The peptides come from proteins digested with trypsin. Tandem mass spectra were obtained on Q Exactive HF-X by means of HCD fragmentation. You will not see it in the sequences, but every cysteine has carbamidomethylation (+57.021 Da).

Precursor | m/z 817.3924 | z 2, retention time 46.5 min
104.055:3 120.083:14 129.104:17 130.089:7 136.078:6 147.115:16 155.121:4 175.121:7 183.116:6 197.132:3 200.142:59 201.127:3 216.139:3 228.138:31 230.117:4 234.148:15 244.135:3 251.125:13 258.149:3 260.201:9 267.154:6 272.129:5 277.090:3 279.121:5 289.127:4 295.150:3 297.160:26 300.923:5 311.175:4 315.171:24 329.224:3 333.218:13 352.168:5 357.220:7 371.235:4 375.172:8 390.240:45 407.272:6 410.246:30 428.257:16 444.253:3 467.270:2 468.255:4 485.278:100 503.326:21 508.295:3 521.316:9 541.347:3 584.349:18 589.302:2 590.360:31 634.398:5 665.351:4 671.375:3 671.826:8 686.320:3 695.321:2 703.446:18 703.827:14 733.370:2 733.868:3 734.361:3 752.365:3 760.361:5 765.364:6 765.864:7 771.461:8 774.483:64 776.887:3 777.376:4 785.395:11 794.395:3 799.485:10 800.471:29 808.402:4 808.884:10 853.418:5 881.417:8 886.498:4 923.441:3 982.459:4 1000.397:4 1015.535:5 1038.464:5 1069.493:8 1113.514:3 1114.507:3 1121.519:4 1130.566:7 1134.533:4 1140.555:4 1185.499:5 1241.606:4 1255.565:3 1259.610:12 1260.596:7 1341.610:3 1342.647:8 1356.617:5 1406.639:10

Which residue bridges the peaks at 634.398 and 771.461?
Taking the difference yields 137.063, in agreement with histidine (H), residue mass 137.059.

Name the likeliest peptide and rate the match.
NIM[Oxidation]EDEDHLNFLK
ID confidence: confident

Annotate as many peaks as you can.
[(104.055, "imm M"), (120.083, "imm F"), (129.104, "y(1)-H2O"), (130.089, "y(1)-NH3"), (147.115, "y(1)"), (200.142, "a(2)"), (228.138, "b(2)"), (260.201, "y(2)"), (311.175, "b(3)-CH4SO"), (375.172, "b(3)"), (390.240, "y(3)-NH3"), (407.272, "y(3)"), (521.316, "y(4)"), (634.398, "y(5)"), (671.826, "y(11)-CH4SO^2+"), (703.827, "y(11)^2+"), (771.461, "y(6)"), (785.395, "precursor-CH4SO^2+"), (808.884, "precursor-NH3^2+"), (886.498, "y(7)"), (1015.535, "y(8)"), (1130.566, "y(9)"), (1241.606, "y(10)-H2O"), (1259.610, "y(10)"), (1342.647, "y(11)-CH4SO"), (1406.639, "y(11)")]

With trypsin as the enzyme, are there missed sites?
No site was missed.

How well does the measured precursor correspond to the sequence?
Calc. m/z 817.3800, error +15.2 ppm.